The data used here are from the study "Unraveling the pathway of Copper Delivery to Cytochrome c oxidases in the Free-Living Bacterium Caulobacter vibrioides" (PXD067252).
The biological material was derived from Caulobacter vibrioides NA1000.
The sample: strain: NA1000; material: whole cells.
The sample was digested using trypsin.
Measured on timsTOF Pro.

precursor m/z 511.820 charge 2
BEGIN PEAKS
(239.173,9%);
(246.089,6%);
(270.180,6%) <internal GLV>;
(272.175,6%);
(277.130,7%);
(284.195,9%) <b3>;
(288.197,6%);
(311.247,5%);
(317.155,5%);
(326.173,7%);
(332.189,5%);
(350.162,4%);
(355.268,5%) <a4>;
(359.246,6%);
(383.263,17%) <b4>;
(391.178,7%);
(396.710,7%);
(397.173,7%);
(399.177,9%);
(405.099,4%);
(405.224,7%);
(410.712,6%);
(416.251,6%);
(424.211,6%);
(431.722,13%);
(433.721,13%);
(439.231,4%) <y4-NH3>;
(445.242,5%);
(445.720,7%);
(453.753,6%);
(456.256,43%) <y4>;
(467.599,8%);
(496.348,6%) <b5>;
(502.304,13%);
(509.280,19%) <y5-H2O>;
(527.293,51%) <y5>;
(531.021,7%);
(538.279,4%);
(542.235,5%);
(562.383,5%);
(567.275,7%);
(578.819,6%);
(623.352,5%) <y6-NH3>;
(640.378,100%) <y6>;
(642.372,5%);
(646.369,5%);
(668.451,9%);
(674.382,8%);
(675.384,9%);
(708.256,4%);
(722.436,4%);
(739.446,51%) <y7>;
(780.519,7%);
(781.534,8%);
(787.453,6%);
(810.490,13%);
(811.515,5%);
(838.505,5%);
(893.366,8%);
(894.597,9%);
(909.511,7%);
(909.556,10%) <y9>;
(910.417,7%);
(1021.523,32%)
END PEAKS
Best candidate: LGLVLAE[Dehydrated]IGR
Probability correct: 85%
Other contenders: -
Modified residues: dehydration on E7 | Formula: C47H83N13O12 | Taxon: Caulobacter vibrioides | Order taken from the database: G2-L3, E7-R10